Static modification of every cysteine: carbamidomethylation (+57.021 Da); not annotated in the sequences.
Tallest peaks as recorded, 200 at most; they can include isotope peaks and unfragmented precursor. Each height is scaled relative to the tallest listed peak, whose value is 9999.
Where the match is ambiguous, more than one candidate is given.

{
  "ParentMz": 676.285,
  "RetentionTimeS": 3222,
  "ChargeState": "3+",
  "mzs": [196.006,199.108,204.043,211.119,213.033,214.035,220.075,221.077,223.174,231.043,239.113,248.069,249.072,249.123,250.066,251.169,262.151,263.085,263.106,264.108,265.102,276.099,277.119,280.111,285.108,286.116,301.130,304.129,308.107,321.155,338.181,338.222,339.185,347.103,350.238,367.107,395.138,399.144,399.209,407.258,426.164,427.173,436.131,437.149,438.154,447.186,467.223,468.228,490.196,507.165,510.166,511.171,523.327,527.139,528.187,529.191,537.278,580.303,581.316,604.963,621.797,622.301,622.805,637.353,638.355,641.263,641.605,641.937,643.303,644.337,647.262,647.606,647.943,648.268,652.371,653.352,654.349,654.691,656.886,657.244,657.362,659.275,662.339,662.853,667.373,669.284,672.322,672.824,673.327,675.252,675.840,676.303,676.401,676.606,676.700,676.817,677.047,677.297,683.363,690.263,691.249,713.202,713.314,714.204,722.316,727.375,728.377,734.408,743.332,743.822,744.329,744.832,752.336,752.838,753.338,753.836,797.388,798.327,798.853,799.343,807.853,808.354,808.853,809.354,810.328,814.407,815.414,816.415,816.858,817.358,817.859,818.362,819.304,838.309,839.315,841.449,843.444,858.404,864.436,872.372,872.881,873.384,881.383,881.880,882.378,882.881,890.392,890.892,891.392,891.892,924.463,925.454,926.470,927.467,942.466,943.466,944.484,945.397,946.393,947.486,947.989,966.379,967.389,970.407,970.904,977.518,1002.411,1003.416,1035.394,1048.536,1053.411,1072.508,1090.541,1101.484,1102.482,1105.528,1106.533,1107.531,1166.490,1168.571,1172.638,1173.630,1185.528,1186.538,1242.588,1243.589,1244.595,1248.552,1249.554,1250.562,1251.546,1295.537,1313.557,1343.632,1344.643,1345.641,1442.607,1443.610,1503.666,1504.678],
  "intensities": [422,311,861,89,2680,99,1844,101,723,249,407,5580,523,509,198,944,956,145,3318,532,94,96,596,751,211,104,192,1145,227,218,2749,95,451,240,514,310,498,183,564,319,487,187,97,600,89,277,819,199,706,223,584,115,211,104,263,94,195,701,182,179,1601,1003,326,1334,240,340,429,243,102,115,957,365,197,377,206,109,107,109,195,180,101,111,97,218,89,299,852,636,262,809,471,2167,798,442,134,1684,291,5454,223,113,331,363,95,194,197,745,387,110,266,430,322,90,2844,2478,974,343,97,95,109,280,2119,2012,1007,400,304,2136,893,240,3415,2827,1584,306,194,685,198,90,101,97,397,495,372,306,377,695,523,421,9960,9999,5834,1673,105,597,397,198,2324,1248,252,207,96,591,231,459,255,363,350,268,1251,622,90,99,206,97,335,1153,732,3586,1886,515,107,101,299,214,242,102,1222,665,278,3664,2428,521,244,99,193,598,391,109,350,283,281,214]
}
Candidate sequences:
1. SCFECTHYQSFLEYR | very high
Modifications: only the fixed ones
Elemental formula: C89H123N23O28S2
Monoisotopic mass: 2025.8349 Da
Explained intensity: 61%
Species: Homo sapiens
Fragment ions: 890.89: y13++ isotope, 890.39: y13++, 891.39: y13++ 2nd isotope, 248.07: b2, 1105.53: y8, 816.86: y12++, 752.34: y11++, 817.36: y12++ isotope, 338.18: y2, 752.84: y11++ isotope, 942.47: y7, 814.41: y6, 807.85: y12-H2O++, 808.35: y12-H2O++ isotope, 1106.53: y8 isotope, 220.08: a2, 891.89: y13++ 3rd isotope, 621.80: y9++, 817.86: y12++ 2nd isotope, 943.47: y7 isotope, 1242.59: y9, 808.85: y12-H2O++ 2nd isotope, 622.30: y9++ isotope, 753.34: y11++ 2nd isotope, 815.41: y6 isotope, 672.32: y10++, 467.22: y3, 280.11: int(CF-CO), 727.38: y5, 580.30: y4, 881.88: y13-NH3++, 1243.59: y9 isotope, 672.82: y10++ isotope, 437.15: int(CFE), 1343.63: y10, 277.12: int(FE), 249.07: b2 isotope, 882.38: y13-NH3++ isotope, 1107.53: y8 2nd isotope, 249.12: int(FE-CO), 395.14: b3, 339.19: y2 isotope, 743.82: y11-NH3++, 882.88: y13-NH3++ 2nd isotope, 239.11: int(TH), 809.35: y12-H2O++ 3rd isotope, 1344.64: y10 isotope, 728.38: y5 isotope, 881.38: y13-H2O++, 970.41: y14++, 970.90: y14++ isotope, 753.84: y11++ 3rd isotope, 622.81: y9++ 2nd isotope, 744.33: y11-NH3++ isotope, 818.36: y12++ 3rd isotope, 1503.67: y11, 1244.60: y9 2nd isotope, 743.33: y11-H2O++, 528.19: int(ECTH), 673.33: y10++ 2nd isotope, 816.42: y6 2nd isotope, 308.11: int(CF), 321.16: y2-NH3, 1504.68: y11 isotope, 468.23: y3 isotope, 301.13: int(HY), 399.14: int(CTH), 1345.64: y10 2nd isotope, 924.46: y7-H2O, 221.08: a2 isotope, 797.39: y6-NH3, 529.19: int(ECTH) isotope, 744.83: y11-NH3++ 2nd isotope, 438.15: int(CFE) isotope, 211.12: int(TH-CO)

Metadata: Source organism: Homo sapiens. Sample conditions: strain: BT-474; material: cultured breast cancer cells; extract: full proteome, hydrophilic strong anion exchange fractionation; fraction: 22. Fragmented by HCD.